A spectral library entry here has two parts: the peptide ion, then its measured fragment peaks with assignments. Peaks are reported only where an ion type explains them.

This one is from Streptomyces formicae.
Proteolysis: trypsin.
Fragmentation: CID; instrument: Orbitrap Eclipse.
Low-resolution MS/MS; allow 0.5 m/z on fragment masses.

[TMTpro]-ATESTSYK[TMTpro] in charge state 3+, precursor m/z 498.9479
picco 307.64: 0.137 = y2++
picco 351.22: 0.165 = y3++
picco 388.71: 0.312 = b5-H2O++
picco 432.22: 0.879 = b6-H2O++
picco 441.19: 0.227 = b6++
picco 451.33: 1.000 = y1
picco 452.36: 0.157 = y1 13C
picco 513.78: 0.507 = b7-H2O++
picco 522.74: 0.104 = b7++
picco 614.42: 0.585 = y2
picco 615.39: 0.158 = y2 13C
picco 701.46: 0.127 = y3
picco 794.43: 0.100 = b5
picco 863.46: 0.221 = b6-H2O
picco 881.50: 0.110 = b6
Match confidence: very strong, 98%

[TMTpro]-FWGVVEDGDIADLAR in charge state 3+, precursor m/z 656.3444
picco 359.21: 0.177 = y3
picco 452.22: 0.186 = b1
picco 474.29: 0.667 = y4
picco 475.27: 0.215 = y4 13C
picco 537.68: 0.171 = y10++
picco 545.32: 1.000 = y5
picco 546.32: 0.313 = y5 13C
picco 587.29: 0.236 = y11++
picco 621.39: 0.169 = b2-NH3
picco 638.43: 0.331 = b2
picco 695.43: 0.254 = b3
picco 711.85: 0.564 = b10++
picco 747.35: 0.457 = b11++
picco 794.47: 0.868 = b4
picco 795.45: 0.500 = b4 13C
picco 830.43: 0.349 = y8
picco 861.89: 0.294 = b13++
picco 893.57: 0.508 = b5
picco 894.53: 0.272 = b5 13C
picco 897.43: 0.507 = b14++
picco 945.49: 0.431 = y9
picco 946.45: 0.232 = y9 13C
picco 1074.40: 0.207 = y10
picco 1309.63: 0.174 = b9
Match confidence: very strong, 99%

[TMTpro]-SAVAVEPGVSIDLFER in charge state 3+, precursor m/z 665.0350
picco 366.77: 0.146 = b5++
picco 451.24: 0.134 = y3
picco 557.79: 0.208 = b9++ or y10-H2O++
picco 562.42: 0.070 = b3
picco 566.81: 1.000 = y10++
picco 592.34: 0.122 = b10-H2O++
picco 601.40: 0.068 = b10++
picco 631.30: 0.112 = y11++
picco 633.44: 0.256 = b4
picco 634.43: 0.056 = b4 13C
picco 648.88: 0.095 = b11-H2O++
picco 679.40: 0.131 = y5
picco 680.34: 0.045 = y5 13C
picco 732.47: 0.133 = b5
picco 792.46: 0.091 = y6
picco 861.55: 0.656 = b6
picco 862.52: 0.139 = b6 13C
picco 879.53: 0.213 = y7
picco 880.41: 0.059 = y7 13C
picco 1132.61: 0.388 = y10
picco 1133.58: 0.144 = y10 13C
Match confidence: very strong, 99%